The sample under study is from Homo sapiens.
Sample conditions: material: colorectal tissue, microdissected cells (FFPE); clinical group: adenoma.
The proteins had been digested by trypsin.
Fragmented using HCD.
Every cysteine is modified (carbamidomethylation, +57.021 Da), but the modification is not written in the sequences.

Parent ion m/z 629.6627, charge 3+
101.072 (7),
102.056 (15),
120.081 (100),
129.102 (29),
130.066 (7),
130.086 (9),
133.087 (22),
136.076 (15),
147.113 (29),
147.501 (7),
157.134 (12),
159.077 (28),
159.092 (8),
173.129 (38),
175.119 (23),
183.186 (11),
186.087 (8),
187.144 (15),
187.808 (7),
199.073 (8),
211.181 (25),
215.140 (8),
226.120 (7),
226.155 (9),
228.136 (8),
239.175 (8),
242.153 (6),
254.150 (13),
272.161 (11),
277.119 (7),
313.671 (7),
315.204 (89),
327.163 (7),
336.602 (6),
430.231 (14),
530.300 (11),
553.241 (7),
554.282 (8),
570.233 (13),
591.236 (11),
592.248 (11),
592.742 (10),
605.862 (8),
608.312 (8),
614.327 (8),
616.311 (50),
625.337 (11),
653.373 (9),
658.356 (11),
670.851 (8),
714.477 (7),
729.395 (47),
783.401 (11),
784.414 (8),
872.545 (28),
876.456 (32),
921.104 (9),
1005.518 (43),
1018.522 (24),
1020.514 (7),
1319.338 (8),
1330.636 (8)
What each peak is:
ion	m/z
y1 +K	147.113
y3 +PA	315.204
y4 +D	430.231
y5 +W	616.311
y6 +L	729.395
b2 +AS	159.077
b8	783.401
y1-H2O	129.102
y1-NH3	130.086
a3	228.136
NA internal	186.087
QL internal	242.153
EF internal	277.119
PTQLNA internal	625.337
Imm-Q	101.072
Imm-E	102.056
Imm-F	120.081
Imm-W	159.092
Plausible peptides:
#1 ASPTQLNAVEFLWDPAK	confident
Modifications: none
Elemental formula: C87H131N21O26
Mass error: +4.7 ppm
Matched intensity: 46%
Protein's organism: Homo sapiens
Stretches of unproven order: A1-S2, P3-A8, V9-F11, P15-A16